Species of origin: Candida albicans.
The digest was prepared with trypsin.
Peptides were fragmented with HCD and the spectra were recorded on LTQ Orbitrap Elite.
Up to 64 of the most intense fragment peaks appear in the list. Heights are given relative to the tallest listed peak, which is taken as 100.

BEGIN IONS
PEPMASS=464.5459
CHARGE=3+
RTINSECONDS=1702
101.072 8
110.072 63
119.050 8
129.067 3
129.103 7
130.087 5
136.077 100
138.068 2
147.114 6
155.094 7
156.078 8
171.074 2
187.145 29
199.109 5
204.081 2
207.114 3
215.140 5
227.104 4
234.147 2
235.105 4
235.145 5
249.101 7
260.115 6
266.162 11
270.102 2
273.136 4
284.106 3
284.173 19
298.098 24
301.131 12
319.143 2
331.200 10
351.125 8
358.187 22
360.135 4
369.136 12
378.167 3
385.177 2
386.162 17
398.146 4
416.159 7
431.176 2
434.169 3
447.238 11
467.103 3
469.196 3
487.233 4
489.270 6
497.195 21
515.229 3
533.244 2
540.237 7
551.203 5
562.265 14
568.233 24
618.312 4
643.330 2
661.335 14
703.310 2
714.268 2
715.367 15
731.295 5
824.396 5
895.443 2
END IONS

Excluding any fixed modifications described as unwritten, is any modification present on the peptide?
Yes, the peptide is modified: carbamidomethylation on C2.

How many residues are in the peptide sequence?
Residue count: 11.

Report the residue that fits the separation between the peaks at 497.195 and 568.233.
A difference of 71.038 is observed; it matches alanine (A), residue mass 71.037.

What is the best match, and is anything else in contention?
HC(+57.02)AQAYVDYHK (confidence 99%)

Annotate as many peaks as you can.
136.077: immonium Y, 110.072: immonium H, 568.233: b5, 298.098: b2, 497.195: b4, 284.173: y2, 661.335: y5, 562.265: y4, 301.131: internal YH, 369.136: b3, 447.238: y3, 266.162: y2-18, 351.125: b3-18, 101.072: immonium Q, 416.159: internal DYH, 129.103: y1-18, 540.237: a5, 249.101: b4^2, 147.114: y1, 824.396: y6, 130.087: y1-17, 731.295: b6, 551.203: b5-17, 360.135: internal C(+57.02)AQ, 273.136: internal YH-28, 515.229: internal VDYH, 378.167: internal YVD, 270.102: a2, 714.268: b6-17, 895.443: y7, 643.330: y5-18, 431.176: internal C(+57.02)AQA
Probable co-eluting peptide: TLPESAPSK (2+), giving 215.140: b2, 234.147: y2, 331.200: y3, 489.270: y5, 618.312: y6, 715.367: y7